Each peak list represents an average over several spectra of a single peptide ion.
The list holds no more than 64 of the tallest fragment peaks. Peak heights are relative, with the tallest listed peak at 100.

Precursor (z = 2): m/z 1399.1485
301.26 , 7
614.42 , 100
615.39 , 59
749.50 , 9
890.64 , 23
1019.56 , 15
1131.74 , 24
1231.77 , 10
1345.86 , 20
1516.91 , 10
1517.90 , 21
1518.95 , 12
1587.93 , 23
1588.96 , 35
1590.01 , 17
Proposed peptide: TDSEGGFETDAVATAN[Deamidated]VLESSTPVVDGK
Confidence: 60%
Other possibilities: none of these - 40%
Explained peaks:
| m/z | ion |
|---|---|
| 614.42 | y6+ |
| 1131.74 | y11+ |
| 1345.86 | y13+ |
| 1517.90 | y15+ |
| 1588.96 | y16+ |
| 301.26 | y3-H2O+ |
| 1518.95 | y15+ isotope |
| 1590.01 | y16+ isotope |

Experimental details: Sample species: Zea mays. Fragmentation = HCD. Expect fragment mass errors of up to 0.5 m/z.